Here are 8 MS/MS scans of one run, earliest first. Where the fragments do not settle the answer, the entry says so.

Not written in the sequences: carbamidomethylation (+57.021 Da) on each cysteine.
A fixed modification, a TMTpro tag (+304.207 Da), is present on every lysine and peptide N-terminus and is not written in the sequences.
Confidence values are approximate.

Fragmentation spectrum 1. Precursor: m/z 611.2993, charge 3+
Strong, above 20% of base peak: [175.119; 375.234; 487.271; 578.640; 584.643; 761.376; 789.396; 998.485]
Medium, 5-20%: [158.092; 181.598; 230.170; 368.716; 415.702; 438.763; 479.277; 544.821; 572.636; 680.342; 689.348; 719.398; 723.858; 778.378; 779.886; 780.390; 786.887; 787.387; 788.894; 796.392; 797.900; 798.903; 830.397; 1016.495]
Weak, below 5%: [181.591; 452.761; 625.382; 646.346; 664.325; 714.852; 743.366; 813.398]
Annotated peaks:
  175.119 y1
  375.234 y3
  664.325 y6
  761.376 y7
  479.277 b2
  368.716 b4^2
  452.761 b6^2
  158.092 y1-17
  743.366 y7-18
  830.397 y8-98
  415.702 y8-98^2
  998.485 y10-98
  719.398 b4-17
  487.271 b7-98^2
  680.342 b11-98^2
  723.858 b12-98^2
  578.640 precursor-98^3
Match: SSTRPAS[Phospho]PSSDSLR [confident]
Species: Mus musculus; Order taken from the database: S1-S2, T3-R4, P5-A6, S9-D11, S12-L13

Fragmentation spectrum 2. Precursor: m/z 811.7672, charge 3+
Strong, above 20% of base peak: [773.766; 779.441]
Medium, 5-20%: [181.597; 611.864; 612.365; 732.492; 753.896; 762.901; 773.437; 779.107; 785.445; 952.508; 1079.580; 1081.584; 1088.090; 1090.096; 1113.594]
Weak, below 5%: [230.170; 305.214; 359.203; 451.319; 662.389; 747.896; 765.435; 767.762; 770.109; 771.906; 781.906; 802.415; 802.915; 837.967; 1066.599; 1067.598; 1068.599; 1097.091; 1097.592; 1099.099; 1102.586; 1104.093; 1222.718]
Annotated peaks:
  451.319 y1
  732.492 y4
  1222.718 y8
  611.864 y8^2
  662.389 b3
  1113.594 b8-98
  802.415 b12-98^2
  779.107 precursor-98^3
  305.214 tag ion
  612.365 y8^2 13C
  802.915 b12-98^2 13C
Match: SNRPVS[Phospho]ADGNYRPLAK [fairly confident]
Species: Mus musculus; Order taken from the database: S1-R3, P4-D8, G9-R12, P13-A15

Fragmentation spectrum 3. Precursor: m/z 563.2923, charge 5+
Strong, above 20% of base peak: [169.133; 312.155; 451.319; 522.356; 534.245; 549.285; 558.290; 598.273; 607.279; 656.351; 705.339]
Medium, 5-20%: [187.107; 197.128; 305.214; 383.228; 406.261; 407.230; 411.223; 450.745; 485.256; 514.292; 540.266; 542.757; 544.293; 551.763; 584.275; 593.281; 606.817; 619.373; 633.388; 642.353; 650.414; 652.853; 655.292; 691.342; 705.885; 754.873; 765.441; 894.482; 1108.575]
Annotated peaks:
  451.319 y1
  522.356 y2
  650.414 y3
  765.441 y4
  383.228 y4^2
  894.482 y5
  1108.575 y7
  652.853 y9^2
  607.279 b8^2
  705.339 b10^2
  754.873 b11^2
  633.388 y3-17
  407.230 b5-98^2
  450.745 b6-98^2
  534.245 b7-18^2
  558.290 b8-98^2
  598.273 b8-18^2
  606.817 b9-98^2
  656.351 b10-98^2
  705.885 b11-98^2
  169.133 int(PV-28)
  197.128 int(PV)
  312.155 int(PVD)
  411.223 int(VPVD)
  540.266 int(PVDVE)
  655.292 int(PVDVED)
  305.214 tag ion
Match: GREPS[Phospho]SSQPVVPVDVEDQAK [fairly confident] or GREPSS[Phospho]SQPVVPVDVEDQAK [doubtful]
Species: Mus musculus; Order taken from the database: G1-Q8, P9-V10, P12-V13, D14-V15

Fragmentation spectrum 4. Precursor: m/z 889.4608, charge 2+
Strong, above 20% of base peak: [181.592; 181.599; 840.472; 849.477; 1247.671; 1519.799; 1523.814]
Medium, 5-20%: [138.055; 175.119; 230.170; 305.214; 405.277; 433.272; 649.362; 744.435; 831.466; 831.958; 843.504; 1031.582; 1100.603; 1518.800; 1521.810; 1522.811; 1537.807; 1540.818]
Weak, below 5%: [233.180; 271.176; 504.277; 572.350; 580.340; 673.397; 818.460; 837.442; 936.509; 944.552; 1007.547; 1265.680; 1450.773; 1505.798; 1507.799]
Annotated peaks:
  175.119 y1
  572.350 y5
  673.397 y6
  744.435 y7
  843.504 y8
  944.552 y9
  1031.582 y10
  433.272 b1
  580.340 b2
  271.176 y2-17
  1100.603 y11-98
  1247.671 y12-98
  649.362 b3-98
  837.442 b5-98
  936.509 b6-98
  1007.547 b7-98
  405.277 a1
  840.472 precursor-98^2
  305.214 tag ion
Match: QFS[Phospho]STVATGQVLR [confident]
Species: Mus musculus; Order taken from the database: G9-L12

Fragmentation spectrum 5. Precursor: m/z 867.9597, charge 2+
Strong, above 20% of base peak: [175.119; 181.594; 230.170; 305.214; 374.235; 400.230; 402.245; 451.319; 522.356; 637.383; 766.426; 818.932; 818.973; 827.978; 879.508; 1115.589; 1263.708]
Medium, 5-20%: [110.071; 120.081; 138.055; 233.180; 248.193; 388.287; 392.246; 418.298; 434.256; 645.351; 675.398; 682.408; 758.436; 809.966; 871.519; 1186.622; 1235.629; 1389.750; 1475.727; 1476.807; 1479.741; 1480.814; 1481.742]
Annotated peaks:
  451.319 y1
  522.356 y2
  637.383 y3
  766.426 y4
  879.508 y5
  1263.708 y9
  645.351 b4-98
  758.436 b5-98
  871.519 b6-98
  1115.589 b8-98
  1186.622 b9-98
  818.973 precursor-98^2
  305.214 tag ion
Match: S[Phospho]PSSLLEDAK [fairly confident]
Species: Mus musculus; Order taken from the database: P2-L5

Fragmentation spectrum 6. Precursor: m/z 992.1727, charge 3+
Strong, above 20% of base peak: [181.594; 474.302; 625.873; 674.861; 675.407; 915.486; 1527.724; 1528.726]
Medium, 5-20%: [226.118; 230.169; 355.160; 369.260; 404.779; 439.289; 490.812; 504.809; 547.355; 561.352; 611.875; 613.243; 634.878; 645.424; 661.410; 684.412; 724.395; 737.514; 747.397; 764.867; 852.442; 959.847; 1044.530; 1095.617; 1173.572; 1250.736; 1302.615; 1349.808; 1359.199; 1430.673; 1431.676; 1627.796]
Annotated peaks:
  474.302 y4
  747.397 y7
  915.486 y9
  1044.530 y10
  1173.572 y11
  1302.615 y12
  1430.673 y14
  1527.724 y15
  737.514 b1
  369.260 b1^2
  404.779 b2^2
  674.861 b6^2
  724.395 b7^2
  439.289 b3-98^2
  504.809 b4-98^2
  561.352 b5-98^2
  1250.736 b6-98
  625.873 b6-98^2
  1349.808 b7-98
  675.407 b7-98^2
  226.118 int(PGA)
  355.160 int(PGAE)
  613.243 int(PGAEEE)
  1431.676 y14 13C
  1528.726 y15 13C
Match: KAS[Phospho]MLEVPGAEEEPATGDLVSR [confident]
Species: Mus musculus; Order taken from the database: S3-E6, G9-A10, P14-A15, T16-D18, L19-R22

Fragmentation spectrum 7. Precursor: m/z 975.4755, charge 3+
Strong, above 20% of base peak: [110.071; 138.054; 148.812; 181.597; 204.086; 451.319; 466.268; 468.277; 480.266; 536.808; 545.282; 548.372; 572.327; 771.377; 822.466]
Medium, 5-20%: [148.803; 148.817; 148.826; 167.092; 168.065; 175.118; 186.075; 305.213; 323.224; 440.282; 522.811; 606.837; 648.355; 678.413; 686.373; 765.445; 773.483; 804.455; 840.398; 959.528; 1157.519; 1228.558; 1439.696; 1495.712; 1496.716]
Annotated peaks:
  175.118 y1
  545.282 y4
  771.377 y6
  468.277 b1
  678.413 b3
  765.445 b4
  822.466 b5
  959.528 b6
  480.266 b6^2
  536.808 b7^2
  572.327 b8^2
  840.398 y7-98
  1157.519 y10-98
  1228.558 y11-98
  1495.712 y14-98
  804.455 b5-18
  606.837 b9-18^2
  440.282 a1
  110.071 immonium H
  305.213 tag ion
  1496.716 y14-98 13C
Match: YPLSGHLASTGPLASTES[Phospho]PEPSWR [fairly confident]
Species: Mus musculus; Order taken from the database: P2-L3, S9-S18, P19-E20, P21-W23

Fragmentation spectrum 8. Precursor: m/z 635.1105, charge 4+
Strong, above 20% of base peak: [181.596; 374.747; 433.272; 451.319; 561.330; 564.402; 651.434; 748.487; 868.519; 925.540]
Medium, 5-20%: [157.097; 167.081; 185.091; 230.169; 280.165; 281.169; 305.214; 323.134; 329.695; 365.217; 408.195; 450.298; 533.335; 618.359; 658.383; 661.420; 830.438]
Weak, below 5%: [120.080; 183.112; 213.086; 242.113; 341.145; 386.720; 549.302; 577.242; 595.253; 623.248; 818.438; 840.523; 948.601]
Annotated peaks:
  451.319 y1
  564.402 y2
  651.434 y3
  748.487 y4
  374.747 y4^2
  948.601 y6
  433.272 b1
  561.330 b2
  658.383 b3
  868.519 b5
  925.540 b6
  533.335 a2
  840.523 a5
  157.097 int(PS-28)
  167.081 int(PS-18)
  185.091 int(PS)
  242.113 int(GPS)
  365.217 int(PPLG)
  549.302 int(PPLGPS)
  305.214 tag ion
Match: QQPPLGPSSS[Phospho]LLSLPSLK [doubtful] or QQPPLGPSS[Phospho]SLLSLPSLK [doubtful] or QQPPLGPS[Phospho]SSLLSLPSLK [doubtful]
Species: Mus musculus

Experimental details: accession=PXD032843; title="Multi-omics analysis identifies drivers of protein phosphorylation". Organism of origin: Mus musculus. The study asks which genetic factors drive protein phosphorylation across genetically diverse mice. Heart, kidney and liver from one male and one female mouse of each of 58 Collaborative Cross strains were profiled for proteins, phosphopeptides and transcripts. Phosphorylation QTL were mapped and mediation analysis identified kinases and other regulators. Each run is a TMT multiplex of many mice. For digestion, trypsin was used. Fragmentation = HCD.